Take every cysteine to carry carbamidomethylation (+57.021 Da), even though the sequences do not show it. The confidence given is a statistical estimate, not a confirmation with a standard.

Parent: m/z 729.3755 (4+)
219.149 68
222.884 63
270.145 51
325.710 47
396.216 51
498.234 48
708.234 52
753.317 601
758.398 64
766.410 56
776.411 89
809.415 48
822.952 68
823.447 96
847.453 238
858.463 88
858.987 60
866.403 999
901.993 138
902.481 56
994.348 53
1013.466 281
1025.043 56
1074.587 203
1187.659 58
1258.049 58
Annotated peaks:
776.411	y7
847.453	y8
1074.587	y10
1187.659	y11
758.398	y14 2+
858.463	y16 2+
901.993	y17 2+
1025.043	y19 2+
753.317	b8
866.403	b9
1013.466	b10
498.234	b10-H2O 2+
Leading candidate: TGEHGDGVIFVSTVEQAINIATLDKGDK
Confidence: 0.90
Alternative assignments: none
Modifications: none
Theoretical neutral mass: 2913.4720 Da
Explained intensity: 78%
Cleavages seen: 10 of 27
Protein match: Nitrogen regulatory protein P-II (glnB, A0A060HHF7)
Measured neutral mass: 2913.473 Da
Stretches of unproven order: T1-V8, T13-V14, E15-A17, N19-I20, T22-K28

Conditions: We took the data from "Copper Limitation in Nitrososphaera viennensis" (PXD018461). Material from Nitrososphaera viennensis EN76 was analysed. Cleaved with trypsin. The mass spectrometer was Q Exactive Plus. Processing: isotope clusters collapsed and converted to charge 1; other peaks left as measured.